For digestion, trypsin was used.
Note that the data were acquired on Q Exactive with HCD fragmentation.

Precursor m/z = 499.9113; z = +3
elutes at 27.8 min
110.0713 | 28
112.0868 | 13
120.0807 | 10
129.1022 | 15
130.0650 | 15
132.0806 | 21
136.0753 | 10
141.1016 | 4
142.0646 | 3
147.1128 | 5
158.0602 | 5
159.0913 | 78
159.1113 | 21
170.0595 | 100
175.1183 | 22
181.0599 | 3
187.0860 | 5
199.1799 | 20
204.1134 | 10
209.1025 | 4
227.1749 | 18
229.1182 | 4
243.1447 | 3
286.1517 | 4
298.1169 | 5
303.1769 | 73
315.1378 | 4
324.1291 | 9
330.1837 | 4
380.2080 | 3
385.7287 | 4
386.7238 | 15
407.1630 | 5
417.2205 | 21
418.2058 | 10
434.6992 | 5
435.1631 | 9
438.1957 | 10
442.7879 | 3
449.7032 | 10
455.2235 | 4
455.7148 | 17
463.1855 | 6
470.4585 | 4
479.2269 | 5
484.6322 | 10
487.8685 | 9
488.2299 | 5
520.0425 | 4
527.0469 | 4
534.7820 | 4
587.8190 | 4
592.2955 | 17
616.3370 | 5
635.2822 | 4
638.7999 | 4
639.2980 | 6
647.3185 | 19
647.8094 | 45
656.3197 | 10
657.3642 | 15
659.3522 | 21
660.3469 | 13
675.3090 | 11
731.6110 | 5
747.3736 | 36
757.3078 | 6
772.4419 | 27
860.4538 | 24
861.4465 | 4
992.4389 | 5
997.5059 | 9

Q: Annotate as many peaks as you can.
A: 159.0913 imm(W); 303.1769 y2; 647.8094 y10-17(2+); 747.3736 y5; 110.0713 imm(H); 860.4538 y6; 175.1183 y1; 647.3185 y10-18(2+); 592.2955 y9(2+); 112.0868 imm(R-17); 660.3469 y4; 418.2058 y3; 656.3197 y10(2+); 324.1291 int(DAH); 997.5059 y7; 298.1169 b2-17; 286.1517 y2-17; 209.1025 int(AH); 534.7820 y8(2+)

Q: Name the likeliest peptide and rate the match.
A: WQDAHLSK[GG]DQR
Est. probability: 0.99

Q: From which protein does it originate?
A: DNA-directed RNA polymerase I subunit RPA1 (Polr1a, O35134), residues 853 to 863.

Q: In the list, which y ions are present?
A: y1, y2, y3, y4, y5, y6, y7, y8, y9 and y10.